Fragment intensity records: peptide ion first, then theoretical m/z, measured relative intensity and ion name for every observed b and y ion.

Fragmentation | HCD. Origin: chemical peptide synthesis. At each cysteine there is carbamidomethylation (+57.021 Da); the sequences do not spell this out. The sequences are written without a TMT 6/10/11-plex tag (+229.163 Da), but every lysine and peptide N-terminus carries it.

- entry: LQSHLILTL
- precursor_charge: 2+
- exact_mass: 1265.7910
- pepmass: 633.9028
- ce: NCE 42
#mz RelativeIntensity annotation
233.150 59 y2
343.254 47 b1
348.206 999 b4++
404.748 235 b5++
461.290 24 b6++
471.313 106 b2
558.345 270 b3
695.404 247 b4
808.488 35 b5
END

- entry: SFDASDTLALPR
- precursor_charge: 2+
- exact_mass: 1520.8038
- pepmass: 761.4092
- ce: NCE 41
#mz RelativeIntensity annotation
175.119 428 y1
272.172 768 y2
317.202 461 b1
385.256 165 y3
456.293 154 y4
464.271 165 b2
569.377 121 y5
579.298 977 b3
650.335 329 b4
670.425 999 y6
737.367 209 b5
785.452 55 y7
852.394 856 b6
872.484 66 y8
943.521 483 y9
953.441 538 b7
1058.548 88 y10
1066.525 187 b8
1137.562 165 b9
1205.616 66 y11
1250.647 11 b10
END

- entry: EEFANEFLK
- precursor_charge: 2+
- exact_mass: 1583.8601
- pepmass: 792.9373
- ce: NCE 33
#mz RelativeIntensity annotation
359.213 522 b1
376.276 999 y1
488.255 659 b2
489.360 431 y2
635.324 522 b3
636.428 454 y3
706.361 340 b4
765.471 409 y4
820.404 250 b5
879.514 340 y5
949.446 590 b6
950.551 227 y6
1096.515 545 b7
1097.619 363 y7
1209.599 340 b8
1226.662 295 y8
END

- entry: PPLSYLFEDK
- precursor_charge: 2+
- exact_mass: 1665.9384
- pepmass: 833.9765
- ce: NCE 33
#mz RelativeIntensity annotation
327.223 50 b1
376.276 999 y1
491.303 210 y2
537.360 140 b3
620.345 140 y3
624.392 150 b4
767.414 180 y4
787.455 140 b5
880.498 140 y5
900.539 130 b6
1043.561 60 y6
1047.608 60 b7
1130.593 90 y7
1176.650 60 b8
1243.677 20 y8
1291.677 230 b9
1340.730 130 y9
END

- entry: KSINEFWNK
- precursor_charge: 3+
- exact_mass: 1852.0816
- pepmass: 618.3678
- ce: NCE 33
#mz RelativeIntensity annotation
294.218 100 b1++
337.734 200 b2++
338.703 20 y3++
376.276 350 y1
394.276 310 b3++
451.297 280 b4++
490.319 759 y2
515.818 999 b5++
587.428 60 b1
589.353 729 b6++
674.460 50 b2
676.398 649 y3
682.392 170 b7++
739.414 80 b8++
787.544 30 b3
823.466 210 y4
901.587 40 b4
952.509 60 y5
1030.630 60 b5
1066.552 80 y6
1177.698 60 b6
END

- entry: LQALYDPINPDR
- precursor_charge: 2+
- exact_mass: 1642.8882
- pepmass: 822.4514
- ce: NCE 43
#mz RelativeIntensity annotation
175.119 929 y1
290.146 20 y2
343.254 539 b1
387.199 240 y3
471.313 490 b2
501.242 70 y4
542.350 390 b3
614.326 10 y5
655.434 220 b4
711.378 999 y6
818.497 50 b5
933.524 230 b6
1173.590 10 y10
END

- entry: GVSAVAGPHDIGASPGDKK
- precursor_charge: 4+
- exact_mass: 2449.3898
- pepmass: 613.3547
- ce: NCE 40
#mz RelativeIntensity annotation
287.192 80 b1
367.270 500 y2++
376.276 400 y1
386.260 130 b2
473.292 160 b3
501.821 500 y5++
503.288 220 b9++
528.303 90 y11+++
544.329 889 b4
545.337 420 y6++
560.801 719 b10++
580.856 120 y7++
603.340 120 y14+++
609.366 649 y8++
617.343 80 b11++
643.398 809 b5
645.854 140 b12++
665.908 420 y9++
681.372 90 b13++
714.435 490 b6
723.422 430 y10++
733.534 110 y2
771.456 999 b7
840.478 60 y12++
989.560 30 y16++
1002.635 200 y5
1089.667 50 y6
1217.725 60 y8
1290.700 50 b12
END

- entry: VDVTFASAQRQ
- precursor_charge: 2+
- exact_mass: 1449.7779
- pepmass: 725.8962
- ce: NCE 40
#mz RelativeIntensity annotation
147.076 130 y1
303.178 90 y2
329.239 260 b1
431.236 50 y3
444.266 999 b2
502.273 50 y4
543.334 220 b3
589.305 70 y5
644.382 450 b4
652.862 110 b10++
660.342 70 y6
791.450 310 b5
807.411 100 y7
862.487 230 b6
908.458 130 y8
949.519 140 b7
1007.527 350 y9
1020.556 50 b8
1122.554 160 y10
1148.615 50 b9
END

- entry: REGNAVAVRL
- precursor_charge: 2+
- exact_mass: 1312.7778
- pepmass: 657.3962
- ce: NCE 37
#mz RelativeIntensity annotation
288.203 182 y2
379.211 182 b5++
386.271 636 b1
387.271 182 y3
428.746 363 b6++
464.264 636 b7++
464.764 363 y9++
513.798 454 b8++
515.314 182 b2
572.335 91 b3
591.849 999 b9++
686.378 182 b4
757.415 91 b5
799.478 272 y8
856.484 182 b6
927.521 272 b7
928.521 454 y9
1026.589 272 b8
END